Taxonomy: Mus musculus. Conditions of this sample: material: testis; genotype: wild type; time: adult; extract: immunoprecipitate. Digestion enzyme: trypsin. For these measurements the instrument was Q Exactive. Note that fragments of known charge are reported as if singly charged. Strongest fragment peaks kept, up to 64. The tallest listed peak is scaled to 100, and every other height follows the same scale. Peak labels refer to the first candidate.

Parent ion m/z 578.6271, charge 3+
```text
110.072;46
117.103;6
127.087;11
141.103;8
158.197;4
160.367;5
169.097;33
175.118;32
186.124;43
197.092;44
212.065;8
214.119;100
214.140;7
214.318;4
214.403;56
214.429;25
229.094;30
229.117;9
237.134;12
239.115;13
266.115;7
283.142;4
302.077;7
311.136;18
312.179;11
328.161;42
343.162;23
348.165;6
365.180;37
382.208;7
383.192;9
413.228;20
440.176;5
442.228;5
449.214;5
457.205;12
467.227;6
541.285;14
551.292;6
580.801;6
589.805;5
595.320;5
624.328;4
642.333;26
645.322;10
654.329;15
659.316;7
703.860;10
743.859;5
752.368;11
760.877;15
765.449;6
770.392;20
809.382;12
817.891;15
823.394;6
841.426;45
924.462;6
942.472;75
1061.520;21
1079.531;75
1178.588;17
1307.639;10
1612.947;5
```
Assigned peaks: 110.072 -> immonium H; 175.118 -> y1; 1178.588 -> y9; 654.329 -> y10^2; 312.179 -> y2; 645.322 -> y10-H2O^2; 1307.639 -> y10; 823.394 -> y13-NH3^2; 580.801 -> y9-H2O^2; 589.805 -> y9^2
Proposed peptide: ANQLELETHTREHR
Conf.: 90%
Other possibilities: none close
Intensity explained: 13%
Bonds covered: 4 of 13
Order taken from the database: A1-L4, L6-E12